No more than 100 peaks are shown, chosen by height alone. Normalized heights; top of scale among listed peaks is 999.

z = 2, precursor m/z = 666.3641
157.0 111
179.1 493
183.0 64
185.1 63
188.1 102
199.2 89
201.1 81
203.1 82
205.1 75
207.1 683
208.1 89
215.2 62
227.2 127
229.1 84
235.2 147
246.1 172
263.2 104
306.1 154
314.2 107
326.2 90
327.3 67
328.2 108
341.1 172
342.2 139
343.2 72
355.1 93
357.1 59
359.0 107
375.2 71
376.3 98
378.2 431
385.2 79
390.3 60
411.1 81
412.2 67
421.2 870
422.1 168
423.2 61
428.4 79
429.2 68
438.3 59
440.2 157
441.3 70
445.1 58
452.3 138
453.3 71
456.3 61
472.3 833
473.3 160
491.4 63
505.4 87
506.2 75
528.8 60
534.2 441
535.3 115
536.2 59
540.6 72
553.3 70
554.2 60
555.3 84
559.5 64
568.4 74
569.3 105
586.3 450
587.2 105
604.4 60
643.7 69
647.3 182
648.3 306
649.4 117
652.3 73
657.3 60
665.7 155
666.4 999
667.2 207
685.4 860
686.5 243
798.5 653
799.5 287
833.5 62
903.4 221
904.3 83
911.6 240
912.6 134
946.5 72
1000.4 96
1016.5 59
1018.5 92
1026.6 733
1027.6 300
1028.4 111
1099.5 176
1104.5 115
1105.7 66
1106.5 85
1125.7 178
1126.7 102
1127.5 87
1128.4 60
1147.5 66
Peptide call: [+43.0058]-YVDLIVNPEVK (prob. 90%)
Modifications: carbamylation on the N-terminus
Molecular formula: C61H98N14O19
Matched intensity: 52%
Cleavages seen: 9 of 10
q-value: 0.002
Stretches of unproven order: V10-K11
Fragment assignments: 246.1 [y_2 +VK], 375.2 [y_3 +E], 472.3 [y_4 +P], 586.3 [y_5 +N], 685.4 [y_6 +V], 798.5 [y_7 +I], 911.6 [y_8 +L], 456.3 [y_8(2+)], 1026.6 [y_9 +D], 1125.7 [y_10 +V], 207.1 [b_1 +[+43.0058]-Y], 306.1 [b_2 +V], 421.2 [b_3 +D], 534.2 [b_4 +L], 647.3 [b_5 +I], 568.4 [y_5-18], 569.3 [y_5-17], 179.1 [a_1], 422.1 [b_3 M+1], 473.3 [y_4 M+1], 535.3 [b_4 M+1], 587.2 [y_5 M+1], 686.5 [y_6 M+1], 799.5 [y_7 M+1], 912.6 [y_8 M+1], 1027.6 [y_9 M+1], 1126.7 [y_10 M+1]

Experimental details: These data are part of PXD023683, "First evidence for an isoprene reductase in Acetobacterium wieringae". Experimental condition: organism: enrichment culture (Acetobacterium wieringae and Comamonas sp.); material: cells; medium: H2/bicarbonate minimal medium; treatment: no isoprene; time: 10 days. Proteins were cut into peptides with trypsin. Tandem mass spectra were obtained on Orbitrap Fusion Lumos by means of HCD fragmentation. The fragment scans are low resolution (about ±0.5 m/z).